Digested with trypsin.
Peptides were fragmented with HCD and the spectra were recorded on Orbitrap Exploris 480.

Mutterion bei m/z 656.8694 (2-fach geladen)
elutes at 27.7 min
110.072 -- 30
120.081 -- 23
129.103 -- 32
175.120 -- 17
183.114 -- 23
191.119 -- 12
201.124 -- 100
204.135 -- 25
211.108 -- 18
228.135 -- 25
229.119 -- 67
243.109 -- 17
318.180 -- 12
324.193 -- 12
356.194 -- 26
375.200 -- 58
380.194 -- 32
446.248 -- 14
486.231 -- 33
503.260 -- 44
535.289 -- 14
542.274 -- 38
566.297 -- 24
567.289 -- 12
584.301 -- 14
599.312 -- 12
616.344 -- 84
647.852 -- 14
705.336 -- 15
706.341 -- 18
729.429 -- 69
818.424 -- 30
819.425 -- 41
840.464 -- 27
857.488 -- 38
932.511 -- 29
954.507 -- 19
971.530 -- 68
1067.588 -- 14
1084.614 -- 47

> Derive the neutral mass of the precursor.
Multiplying (m/z − 1.00728) by 2 gives a neutral mass of 1311.724 Da.

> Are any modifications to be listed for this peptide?
No, none.

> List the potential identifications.
EVLNQLLQGNGK
Match confidence: high

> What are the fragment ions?
y1-H2O = 129.103; a2 = 201.124; y2 = 204.135; b2-H2O = 211.108; int. LN = 228.135; b2 = 229.119; int. NQ = 243.109; y3 = 318.180; b3-H2O = 324.193; int. LNQ = 356.194; y4 = 375.200; y5-NH3 = 486.231; y5 = 503.260; b5-H2O = 566.297; b5 = 584.301; y6-NH3 = 599.312; y6 = 616.344; y7 = 729.429; y8-NH3 = 840.464; y8 = 857.488; y9-NH3 = 954.507; y9 = 971.530; y10-NH3 = 1067.588; y10 = 1084.614

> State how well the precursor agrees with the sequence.
Calculated m/z: 656.8646; error: +7.3 ppm.

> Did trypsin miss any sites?
No.